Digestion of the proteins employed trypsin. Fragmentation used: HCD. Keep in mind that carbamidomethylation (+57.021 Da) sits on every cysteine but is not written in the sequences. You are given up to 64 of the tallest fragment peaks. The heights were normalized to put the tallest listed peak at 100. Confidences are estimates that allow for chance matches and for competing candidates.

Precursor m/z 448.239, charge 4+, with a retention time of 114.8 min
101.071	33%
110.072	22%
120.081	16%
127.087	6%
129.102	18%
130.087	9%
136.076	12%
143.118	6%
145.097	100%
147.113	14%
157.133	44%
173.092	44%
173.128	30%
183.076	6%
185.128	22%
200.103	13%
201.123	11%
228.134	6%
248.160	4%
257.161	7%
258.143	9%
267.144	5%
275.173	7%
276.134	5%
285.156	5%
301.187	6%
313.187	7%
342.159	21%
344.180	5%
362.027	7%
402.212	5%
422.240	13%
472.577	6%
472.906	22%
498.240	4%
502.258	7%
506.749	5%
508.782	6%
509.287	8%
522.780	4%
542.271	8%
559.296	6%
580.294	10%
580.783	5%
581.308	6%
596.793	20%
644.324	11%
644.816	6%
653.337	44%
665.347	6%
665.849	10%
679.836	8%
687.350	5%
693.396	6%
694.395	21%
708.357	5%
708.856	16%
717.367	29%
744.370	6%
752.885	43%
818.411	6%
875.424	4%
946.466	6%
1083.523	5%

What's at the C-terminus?
K, that is, lysine.

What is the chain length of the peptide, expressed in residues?
A total of 16 residues.

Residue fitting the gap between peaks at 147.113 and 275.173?
The gap amounts to 128.060; the matching residue is glutamine (Q) at residue mass 128.059.

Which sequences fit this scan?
{"TALAQIFRSDGAHFQK": "secure"}

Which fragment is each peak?
147.113 y1 | 275.173 y2 | 422.240 y3 | 559.296 y4 | 687.350 y6 | 344.180 y6++ | 596.793 y10++ | 653.337 y11++ | 717.367 y12++ | 752.885 y13++ | 502.258 y13+++ | 173.092 b2 | 129.102 y1-H2O | 130.087 y1-NH3 | 257.161 y2-H2O | 258.143 y2-NH3 | 542.271 y4-NH3 | 644.324 y11-H2O++ | 644.816 y11-NH3++ | 708.357 y12-H2O++ | 708.856 y12-NH3++ | 744.370 y13-NH3++ | 145.097 a2 | 157.133 int. AL-CO | 185.128 int. AL | 200.103 int. AQ | 276.134 int. FQ | 313.187 int. LAQ | 101.071 immonium Q | 110.072 immonium H | 120.081 immonium F

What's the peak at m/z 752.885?
m/z 752.885 = y13++; the last 13 residues (AQIFRSDGAHFQK), charge 2+.

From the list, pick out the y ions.
y1, y2, y3, y4, y6, y10, y11, y12 and y13.